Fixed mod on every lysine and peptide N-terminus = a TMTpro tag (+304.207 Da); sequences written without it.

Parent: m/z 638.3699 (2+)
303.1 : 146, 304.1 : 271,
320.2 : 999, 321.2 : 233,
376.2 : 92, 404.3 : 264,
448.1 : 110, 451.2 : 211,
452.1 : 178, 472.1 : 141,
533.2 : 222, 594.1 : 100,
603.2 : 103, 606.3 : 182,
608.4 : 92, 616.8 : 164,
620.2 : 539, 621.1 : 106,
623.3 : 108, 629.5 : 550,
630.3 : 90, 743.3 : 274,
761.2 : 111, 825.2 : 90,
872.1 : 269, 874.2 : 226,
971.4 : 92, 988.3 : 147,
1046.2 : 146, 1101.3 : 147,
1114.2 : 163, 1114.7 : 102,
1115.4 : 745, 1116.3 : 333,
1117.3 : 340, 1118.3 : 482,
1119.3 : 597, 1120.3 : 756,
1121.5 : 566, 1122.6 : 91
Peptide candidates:
1) VENNIGGIR	99%
Mods: only the fixed ones
Precursor mass error: -1.2 ppm
Share of listed intensity explained: 23%
Backbone bonds with an ion: 6 of 8
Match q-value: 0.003
Marked peaks:
y7 743.3
y8 872.1
b1 404.3
b2 533.2
b4 761.2
b5 874.2
b7 988.3
b8 1101.3
b7-NH3 971.4
a1 376.2
parent-H2O²⁺ 629.5

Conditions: This sample is of Bacillus phage SPO1 origin. The sample: material: phage-infected cell lysate; extract: soluble protein after heat treatment (PISA); multiplexed conditions: buffer control, 3′3′-cGAMP 200 µM, 3′3′-cGG 200 µM; heat gradient 48–58 °C. Proteins were proteolysed with trypsin. Spectra were recorded on Orbitrap Eclipse using CID fragmentation. MS2 resolution: low (0.5 m/z tolerance).